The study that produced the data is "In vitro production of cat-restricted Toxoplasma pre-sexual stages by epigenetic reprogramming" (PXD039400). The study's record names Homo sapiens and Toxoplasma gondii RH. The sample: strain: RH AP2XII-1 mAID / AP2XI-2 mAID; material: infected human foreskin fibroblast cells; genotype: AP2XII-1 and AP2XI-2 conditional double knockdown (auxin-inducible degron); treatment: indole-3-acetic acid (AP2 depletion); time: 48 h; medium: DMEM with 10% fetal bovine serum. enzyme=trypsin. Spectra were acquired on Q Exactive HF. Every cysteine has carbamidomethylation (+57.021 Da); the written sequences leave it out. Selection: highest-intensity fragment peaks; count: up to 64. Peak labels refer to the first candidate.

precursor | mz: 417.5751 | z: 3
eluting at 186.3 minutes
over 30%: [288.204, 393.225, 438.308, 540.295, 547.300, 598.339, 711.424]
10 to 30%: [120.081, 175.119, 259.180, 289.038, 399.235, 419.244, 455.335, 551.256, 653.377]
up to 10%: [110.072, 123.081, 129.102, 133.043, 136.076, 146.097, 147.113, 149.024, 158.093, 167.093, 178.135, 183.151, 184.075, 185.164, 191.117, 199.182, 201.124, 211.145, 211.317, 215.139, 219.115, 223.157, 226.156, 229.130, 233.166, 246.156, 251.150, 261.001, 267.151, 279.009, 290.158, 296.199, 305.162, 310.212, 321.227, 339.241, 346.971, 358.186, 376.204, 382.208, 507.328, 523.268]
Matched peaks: 175.119 is y1; 246.156 is y2; 393.225 is y3; 540.295 is y4; 653.377 is y5; 226.156 is b2; 339.241 is b3; 438.308 is b4; 598.339 is b5; 711.424 is b6; 158.093 is y1-NH3; 229.130 is y2-NH3; 523.268 is y4-NH3; 321.227 is b3-H2O; 211.145 is b4-NH3++; 191.117 is internal FA-CO; 219.115 is internal FA; 310.212 is internal PIV; 120.081 is F immonium; 133.043 is C(cam) immonium
Assignment: KPIVCLFFAR
How sure: 99%
Runners-up: none in contention
PTMs: only the fixed ones
Precursor mass error: +2.3 ppm
Share of listed intensity explained: 60%
Bond coverage: 8 of 9
Protein's organism: Toxoplasma gondii
Neutral mass: 1249.703 Da